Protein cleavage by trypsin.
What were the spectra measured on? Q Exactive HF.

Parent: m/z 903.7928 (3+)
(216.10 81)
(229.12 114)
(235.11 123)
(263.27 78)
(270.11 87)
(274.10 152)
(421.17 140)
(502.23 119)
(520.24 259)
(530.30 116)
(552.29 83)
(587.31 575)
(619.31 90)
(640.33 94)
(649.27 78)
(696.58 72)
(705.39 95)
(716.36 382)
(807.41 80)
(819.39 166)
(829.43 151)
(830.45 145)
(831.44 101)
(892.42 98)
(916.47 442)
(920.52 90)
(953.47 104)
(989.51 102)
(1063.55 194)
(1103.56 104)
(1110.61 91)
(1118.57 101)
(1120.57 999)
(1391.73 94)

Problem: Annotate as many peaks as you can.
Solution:
- y5, 530.30
- y6 +G, 587.31
- y7 +E, 716.36
- y9 +SI, 916.47
- y10 +F, 1063.55
- y11 +G, 1120.57
- y14 +GTL, 1391.73
- b3 +SAD, 274.10
- b4 +F, 421.17
- b5 +V, 520.24
- b6 +V, 619.31
- b8 +EA, 819.39
- b10 +IG, 989.51
- b5-H2O, 502.23
- internal SQ, 216.10
- internal VE, 229.12
- internal FS, 235.11

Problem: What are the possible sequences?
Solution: SADFVVEAIGTEVGTLGFSIEGPSQAK
Estimated confidence: 99%
Alternative assignments: none found

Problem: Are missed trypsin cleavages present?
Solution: No.